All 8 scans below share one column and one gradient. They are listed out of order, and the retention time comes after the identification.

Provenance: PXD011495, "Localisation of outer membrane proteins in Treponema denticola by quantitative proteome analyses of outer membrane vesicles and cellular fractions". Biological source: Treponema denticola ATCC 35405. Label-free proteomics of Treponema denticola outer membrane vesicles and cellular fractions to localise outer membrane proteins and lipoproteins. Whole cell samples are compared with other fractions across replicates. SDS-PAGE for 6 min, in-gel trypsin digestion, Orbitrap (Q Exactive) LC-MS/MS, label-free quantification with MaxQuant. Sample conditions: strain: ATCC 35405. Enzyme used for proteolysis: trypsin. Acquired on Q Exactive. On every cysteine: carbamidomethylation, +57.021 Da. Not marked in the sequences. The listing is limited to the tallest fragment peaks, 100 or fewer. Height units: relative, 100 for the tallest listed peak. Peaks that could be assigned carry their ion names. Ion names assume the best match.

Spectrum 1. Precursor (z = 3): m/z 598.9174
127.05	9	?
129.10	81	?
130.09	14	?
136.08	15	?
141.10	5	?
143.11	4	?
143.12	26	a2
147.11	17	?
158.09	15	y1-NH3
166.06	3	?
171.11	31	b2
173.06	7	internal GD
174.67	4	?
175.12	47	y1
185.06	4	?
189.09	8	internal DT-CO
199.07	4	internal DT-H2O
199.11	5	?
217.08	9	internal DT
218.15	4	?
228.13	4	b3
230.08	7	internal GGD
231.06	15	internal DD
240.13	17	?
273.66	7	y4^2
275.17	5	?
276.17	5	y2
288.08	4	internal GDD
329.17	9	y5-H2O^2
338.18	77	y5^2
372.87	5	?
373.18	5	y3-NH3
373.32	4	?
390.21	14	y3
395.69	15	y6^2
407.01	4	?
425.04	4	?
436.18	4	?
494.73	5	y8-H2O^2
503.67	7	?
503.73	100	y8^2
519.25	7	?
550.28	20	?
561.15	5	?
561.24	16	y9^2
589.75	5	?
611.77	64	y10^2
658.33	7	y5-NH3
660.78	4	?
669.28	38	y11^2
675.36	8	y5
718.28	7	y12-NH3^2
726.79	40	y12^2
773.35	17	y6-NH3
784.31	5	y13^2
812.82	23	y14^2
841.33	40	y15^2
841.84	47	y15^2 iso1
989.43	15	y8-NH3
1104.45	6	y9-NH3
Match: LGGDDDTDSEDERNTR
Estimated confidence: very high
Recorded at 20.8 min

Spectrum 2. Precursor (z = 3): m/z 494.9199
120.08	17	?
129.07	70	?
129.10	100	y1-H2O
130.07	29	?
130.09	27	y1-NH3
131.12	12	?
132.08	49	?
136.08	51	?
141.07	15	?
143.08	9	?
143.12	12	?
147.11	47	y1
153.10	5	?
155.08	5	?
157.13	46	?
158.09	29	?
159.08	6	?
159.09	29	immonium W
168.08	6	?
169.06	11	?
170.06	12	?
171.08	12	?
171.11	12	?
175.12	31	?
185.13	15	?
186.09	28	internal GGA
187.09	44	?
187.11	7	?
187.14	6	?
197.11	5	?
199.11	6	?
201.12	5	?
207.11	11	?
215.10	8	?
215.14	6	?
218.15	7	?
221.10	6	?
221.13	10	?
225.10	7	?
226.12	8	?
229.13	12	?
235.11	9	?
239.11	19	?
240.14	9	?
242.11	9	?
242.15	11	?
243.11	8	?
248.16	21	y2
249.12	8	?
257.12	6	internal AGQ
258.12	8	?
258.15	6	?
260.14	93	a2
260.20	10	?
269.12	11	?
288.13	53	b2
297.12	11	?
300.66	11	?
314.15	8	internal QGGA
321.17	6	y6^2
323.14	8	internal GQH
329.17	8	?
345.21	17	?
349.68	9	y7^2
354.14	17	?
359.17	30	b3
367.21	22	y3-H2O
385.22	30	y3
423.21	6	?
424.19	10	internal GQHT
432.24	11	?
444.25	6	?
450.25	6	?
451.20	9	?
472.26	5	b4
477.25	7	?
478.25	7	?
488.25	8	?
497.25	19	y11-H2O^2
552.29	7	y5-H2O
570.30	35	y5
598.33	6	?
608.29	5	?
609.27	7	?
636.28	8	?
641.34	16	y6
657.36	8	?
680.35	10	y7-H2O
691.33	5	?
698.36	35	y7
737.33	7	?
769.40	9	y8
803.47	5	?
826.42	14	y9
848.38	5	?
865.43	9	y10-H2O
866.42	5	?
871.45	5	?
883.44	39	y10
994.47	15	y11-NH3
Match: TWALQGGAGAGQHTK
Estimated confidence: very high
Recorded at 33.3 min

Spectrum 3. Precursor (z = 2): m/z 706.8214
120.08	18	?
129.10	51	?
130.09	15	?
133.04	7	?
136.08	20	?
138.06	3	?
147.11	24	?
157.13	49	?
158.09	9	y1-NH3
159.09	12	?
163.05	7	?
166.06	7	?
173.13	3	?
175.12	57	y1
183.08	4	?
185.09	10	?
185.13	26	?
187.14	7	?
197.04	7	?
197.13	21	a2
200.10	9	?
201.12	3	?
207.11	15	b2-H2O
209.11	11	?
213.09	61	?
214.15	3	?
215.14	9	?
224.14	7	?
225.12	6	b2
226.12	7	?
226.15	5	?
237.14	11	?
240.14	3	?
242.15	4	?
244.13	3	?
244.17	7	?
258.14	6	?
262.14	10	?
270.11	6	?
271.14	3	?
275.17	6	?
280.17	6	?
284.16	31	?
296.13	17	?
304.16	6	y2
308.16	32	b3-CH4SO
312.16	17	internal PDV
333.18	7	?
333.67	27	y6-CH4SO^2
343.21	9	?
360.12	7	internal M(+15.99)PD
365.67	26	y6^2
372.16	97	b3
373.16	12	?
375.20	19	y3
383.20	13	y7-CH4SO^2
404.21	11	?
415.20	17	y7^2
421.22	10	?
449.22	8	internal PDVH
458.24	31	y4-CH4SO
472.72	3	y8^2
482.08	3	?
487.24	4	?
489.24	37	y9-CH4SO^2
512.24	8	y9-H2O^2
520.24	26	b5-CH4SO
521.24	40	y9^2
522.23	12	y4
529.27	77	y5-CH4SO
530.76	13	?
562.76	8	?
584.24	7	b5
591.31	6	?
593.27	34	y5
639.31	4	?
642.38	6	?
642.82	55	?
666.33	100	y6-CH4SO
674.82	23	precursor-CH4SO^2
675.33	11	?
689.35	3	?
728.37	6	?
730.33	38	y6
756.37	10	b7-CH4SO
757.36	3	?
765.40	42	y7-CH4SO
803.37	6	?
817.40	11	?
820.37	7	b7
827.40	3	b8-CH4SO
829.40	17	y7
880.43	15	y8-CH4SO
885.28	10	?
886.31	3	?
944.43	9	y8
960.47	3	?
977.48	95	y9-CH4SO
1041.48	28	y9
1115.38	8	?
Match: (-17.03)-QLM(+15.99)PDVHAM(+15.99)AER
Estimated confidence: very high
Recorded at 41.2 min

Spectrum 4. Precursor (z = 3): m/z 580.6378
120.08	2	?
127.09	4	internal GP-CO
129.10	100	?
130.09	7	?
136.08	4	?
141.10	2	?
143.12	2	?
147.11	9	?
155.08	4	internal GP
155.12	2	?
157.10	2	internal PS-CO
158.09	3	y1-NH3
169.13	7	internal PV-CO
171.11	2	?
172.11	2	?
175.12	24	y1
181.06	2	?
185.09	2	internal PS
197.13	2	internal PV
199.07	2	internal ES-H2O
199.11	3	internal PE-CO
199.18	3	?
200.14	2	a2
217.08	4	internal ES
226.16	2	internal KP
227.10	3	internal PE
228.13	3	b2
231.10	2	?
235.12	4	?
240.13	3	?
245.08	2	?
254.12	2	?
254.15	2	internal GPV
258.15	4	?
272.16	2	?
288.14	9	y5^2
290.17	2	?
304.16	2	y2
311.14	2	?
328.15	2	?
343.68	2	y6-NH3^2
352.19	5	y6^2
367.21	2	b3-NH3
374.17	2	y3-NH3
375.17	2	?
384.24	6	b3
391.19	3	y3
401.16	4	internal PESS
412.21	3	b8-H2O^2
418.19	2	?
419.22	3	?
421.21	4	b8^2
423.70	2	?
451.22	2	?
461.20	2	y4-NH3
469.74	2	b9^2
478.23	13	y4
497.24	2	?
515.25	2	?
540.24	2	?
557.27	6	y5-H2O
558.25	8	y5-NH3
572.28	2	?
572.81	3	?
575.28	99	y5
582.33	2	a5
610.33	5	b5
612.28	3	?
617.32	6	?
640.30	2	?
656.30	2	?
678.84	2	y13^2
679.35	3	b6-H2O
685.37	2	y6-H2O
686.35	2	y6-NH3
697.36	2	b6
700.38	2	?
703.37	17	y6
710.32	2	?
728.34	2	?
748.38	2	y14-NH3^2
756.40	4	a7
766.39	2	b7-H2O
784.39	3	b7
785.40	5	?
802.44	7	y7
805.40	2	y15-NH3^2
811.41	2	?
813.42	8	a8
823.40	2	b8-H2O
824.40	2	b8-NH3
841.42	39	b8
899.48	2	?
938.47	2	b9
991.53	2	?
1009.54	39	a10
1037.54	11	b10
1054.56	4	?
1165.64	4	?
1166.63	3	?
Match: INRPESSGPVKPSSER
Estimated confidence: very high
Recorded at 24.0 min

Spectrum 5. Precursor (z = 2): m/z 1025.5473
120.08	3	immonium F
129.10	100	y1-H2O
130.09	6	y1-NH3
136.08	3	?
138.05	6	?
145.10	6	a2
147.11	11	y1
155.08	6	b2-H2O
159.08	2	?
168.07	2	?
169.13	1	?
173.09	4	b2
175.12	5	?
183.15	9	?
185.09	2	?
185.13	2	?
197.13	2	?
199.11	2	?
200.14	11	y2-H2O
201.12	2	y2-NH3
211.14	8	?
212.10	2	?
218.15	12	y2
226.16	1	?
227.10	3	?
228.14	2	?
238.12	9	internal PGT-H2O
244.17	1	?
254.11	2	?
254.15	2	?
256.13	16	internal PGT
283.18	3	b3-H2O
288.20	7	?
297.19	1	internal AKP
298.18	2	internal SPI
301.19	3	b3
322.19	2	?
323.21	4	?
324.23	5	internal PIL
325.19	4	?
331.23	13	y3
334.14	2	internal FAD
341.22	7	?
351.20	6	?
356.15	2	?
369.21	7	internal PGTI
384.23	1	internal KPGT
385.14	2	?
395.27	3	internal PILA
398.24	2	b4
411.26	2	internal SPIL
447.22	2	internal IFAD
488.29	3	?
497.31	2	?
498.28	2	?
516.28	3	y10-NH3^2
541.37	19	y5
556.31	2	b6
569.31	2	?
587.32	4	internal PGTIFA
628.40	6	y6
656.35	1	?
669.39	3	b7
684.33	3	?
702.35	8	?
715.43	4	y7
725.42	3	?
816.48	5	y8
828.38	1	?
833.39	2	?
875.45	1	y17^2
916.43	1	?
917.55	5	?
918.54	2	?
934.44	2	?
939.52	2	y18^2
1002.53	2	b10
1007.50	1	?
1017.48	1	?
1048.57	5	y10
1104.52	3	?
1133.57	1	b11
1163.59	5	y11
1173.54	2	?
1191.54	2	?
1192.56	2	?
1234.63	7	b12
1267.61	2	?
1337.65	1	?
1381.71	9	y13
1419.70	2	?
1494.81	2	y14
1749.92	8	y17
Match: TAKPGTIFADMTTSSPILAK
Estimated confidence: very high
Recorded at 73.1 min

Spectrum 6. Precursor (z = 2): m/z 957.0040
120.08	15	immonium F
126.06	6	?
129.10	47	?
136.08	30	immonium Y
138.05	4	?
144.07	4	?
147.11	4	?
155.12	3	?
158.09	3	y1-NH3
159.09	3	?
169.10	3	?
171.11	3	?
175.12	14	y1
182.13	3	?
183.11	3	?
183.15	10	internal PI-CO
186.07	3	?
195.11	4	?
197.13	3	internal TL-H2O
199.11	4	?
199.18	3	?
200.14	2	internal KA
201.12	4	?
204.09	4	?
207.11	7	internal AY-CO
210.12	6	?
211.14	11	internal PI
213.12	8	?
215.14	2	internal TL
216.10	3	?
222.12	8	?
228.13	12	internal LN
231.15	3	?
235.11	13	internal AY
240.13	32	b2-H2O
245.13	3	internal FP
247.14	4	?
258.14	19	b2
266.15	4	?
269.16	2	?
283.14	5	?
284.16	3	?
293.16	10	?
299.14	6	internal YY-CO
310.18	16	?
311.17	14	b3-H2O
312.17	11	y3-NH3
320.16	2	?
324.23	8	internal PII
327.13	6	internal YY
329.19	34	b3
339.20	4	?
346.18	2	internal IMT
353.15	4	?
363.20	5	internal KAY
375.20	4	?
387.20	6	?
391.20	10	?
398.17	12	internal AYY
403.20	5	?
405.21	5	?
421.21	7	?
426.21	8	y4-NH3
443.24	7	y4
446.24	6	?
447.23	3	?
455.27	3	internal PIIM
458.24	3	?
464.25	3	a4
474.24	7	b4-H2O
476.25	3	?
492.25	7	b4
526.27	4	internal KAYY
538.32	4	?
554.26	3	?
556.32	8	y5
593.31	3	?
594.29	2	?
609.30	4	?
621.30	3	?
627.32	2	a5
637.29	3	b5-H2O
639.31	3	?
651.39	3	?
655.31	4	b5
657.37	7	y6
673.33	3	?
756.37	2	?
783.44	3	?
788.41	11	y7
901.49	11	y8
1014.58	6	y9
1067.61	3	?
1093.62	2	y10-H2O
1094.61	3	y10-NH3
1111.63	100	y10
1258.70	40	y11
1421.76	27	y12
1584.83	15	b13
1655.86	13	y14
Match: EKAYYFPIIMTLNPGR
Estimated confidence: very high
Recorded at 77.3 min

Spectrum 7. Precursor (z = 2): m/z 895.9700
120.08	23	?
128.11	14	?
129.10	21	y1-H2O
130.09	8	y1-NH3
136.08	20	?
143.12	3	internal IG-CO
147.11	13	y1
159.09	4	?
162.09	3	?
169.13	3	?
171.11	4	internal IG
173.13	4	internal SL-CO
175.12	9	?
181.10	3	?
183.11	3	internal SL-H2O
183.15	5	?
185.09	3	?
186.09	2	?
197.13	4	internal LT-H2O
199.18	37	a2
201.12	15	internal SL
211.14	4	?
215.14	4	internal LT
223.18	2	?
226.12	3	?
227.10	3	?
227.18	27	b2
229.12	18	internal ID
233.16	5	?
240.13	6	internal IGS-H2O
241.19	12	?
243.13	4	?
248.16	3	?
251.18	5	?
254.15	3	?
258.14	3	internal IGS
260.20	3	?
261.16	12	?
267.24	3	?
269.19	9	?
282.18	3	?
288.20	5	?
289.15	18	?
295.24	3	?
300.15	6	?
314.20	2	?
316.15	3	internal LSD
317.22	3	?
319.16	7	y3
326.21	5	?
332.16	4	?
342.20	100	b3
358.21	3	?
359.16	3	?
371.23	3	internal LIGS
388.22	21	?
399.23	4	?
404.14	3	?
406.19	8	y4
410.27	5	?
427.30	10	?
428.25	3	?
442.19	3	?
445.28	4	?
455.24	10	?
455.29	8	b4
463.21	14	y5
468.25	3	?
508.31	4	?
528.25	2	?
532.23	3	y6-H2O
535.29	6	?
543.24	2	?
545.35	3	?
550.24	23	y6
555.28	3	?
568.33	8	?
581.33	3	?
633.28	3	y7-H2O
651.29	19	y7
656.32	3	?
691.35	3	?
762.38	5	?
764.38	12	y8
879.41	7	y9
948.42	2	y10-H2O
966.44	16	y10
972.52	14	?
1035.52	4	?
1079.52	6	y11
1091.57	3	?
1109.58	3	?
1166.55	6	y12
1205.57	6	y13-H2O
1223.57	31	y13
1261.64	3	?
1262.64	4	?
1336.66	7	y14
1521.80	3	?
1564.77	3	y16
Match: LIDLIGSLSDLTSGSGDK
Estimated confidence: very high
Recorded at 79.7 min

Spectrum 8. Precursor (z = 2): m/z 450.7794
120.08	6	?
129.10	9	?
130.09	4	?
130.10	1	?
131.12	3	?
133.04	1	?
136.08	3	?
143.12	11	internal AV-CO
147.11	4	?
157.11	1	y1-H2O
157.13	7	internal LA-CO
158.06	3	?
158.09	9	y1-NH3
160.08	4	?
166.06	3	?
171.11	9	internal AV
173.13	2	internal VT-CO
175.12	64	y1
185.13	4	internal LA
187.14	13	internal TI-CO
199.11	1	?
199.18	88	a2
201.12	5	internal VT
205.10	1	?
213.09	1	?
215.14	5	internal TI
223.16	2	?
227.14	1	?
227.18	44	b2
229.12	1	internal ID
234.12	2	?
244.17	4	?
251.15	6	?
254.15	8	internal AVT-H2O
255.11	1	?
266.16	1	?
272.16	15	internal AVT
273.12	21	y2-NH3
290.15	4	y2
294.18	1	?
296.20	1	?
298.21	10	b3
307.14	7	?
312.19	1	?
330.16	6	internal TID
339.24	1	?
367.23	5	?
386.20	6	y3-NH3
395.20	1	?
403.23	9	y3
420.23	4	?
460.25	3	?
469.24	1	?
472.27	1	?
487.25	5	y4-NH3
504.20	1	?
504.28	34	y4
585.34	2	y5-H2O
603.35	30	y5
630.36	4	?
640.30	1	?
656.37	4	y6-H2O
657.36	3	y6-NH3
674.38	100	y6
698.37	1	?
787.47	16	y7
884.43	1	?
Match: LLAVTIDR
Estimated confidence: very high
Recorded at 54.6 min